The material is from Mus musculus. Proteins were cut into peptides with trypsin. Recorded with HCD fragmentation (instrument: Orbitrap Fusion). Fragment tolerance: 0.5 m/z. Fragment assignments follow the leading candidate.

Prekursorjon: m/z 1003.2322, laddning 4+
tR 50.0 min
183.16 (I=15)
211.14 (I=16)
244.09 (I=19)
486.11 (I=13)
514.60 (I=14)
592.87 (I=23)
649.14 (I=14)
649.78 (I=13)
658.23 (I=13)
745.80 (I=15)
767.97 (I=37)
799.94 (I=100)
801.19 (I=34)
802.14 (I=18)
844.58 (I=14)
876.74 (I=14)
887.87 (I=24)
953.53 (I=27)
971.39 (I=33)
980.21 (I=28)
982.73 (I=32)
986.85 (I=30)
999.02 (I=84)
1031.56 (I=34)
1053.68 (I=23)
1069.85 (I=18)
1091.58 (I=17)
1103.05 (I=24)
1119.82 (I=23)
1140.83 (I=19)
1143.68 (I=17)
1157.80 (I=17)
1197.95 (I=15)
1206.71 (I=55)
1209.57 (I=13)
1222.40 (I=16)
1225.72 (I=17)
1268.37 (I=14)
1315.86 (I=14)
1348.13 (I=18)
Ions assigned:
244.09: y(2)
799.94: y(14)++
1348.13: y(26)++
971.39: b(9)
486.11: b(9)++
514.60: b(10)++
658.23: b(13)++
1031.56: b(21)++
1206.71: b(25)++
953.53: b(19)++ or b(9)-H2O
1197.95: b(25)-NH3++ or b(25)-H2O++
999.02: precursor-H2O++++
Candidate sequences:
* AFRSDSHGLGSSLTDSSSLGVGASC(+31.99)RPSSQPIM(+15.99)SQNLPK, 30%
Precursor neutral mass: 4008.900 Da